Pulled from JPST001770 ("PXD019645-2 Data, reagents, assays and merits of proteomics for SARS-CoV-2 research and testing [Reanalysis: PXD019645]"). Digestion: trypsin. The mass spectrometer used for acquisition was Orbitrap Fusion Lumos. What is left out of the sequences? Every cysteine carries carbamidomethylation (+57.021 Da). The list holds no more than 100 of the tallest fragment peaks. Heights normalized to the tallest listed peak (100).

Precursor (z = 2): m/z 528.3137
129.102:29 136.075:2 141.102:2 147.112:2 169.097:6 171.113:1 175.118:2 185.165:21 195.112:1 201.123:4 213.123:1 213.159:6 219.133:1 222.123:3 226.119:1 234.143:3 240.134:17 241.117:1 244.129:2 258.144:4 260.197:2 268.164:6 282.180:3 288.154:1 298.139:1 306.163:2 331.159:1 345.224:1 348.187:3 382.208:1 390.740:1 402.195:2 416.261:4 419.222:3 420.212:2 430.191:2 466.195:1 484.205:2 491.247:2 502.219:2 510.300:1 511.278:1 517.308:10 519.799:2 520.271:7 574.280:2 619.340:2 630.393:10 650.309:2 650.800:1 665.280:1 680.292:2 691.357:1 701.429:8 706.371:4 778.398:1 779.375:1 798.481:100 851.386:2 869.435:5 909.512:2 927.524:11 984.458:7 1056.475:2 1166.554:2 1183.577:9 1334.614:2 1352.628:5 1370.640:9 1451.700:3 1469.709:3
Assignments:
175.118  y1+
345.224  y3+
416.261  y4+
517.308  y5+
630.393  y6+
701.429  y7+
798.481  y8+
927.524  y9+
258.144  b2+
390.740  y8-H2O++
909.512  y9-H2O+
240.134  b2-H2O+
241.117  b2-NH3+
519.799  precursor-NH3++
141.102  int(PA-CO)
169.097  int(PA)
171.113  int(AV)
282.180  int(PAL)
298.139  int(EPA)
Rank 1: KEPALTAVAR - 0.99
Mods: none | Chemical formula: C46H82N14O14 | Calculated monoisotopic mass: 1054.6135 Da | Precursor mass error: -0.6 ppm | Matched intensity: 50% | Cleavages seen: 8 of 9 | Precursor neutral mass: 1054.613 Da | Residues the ladder does not order: V8-A9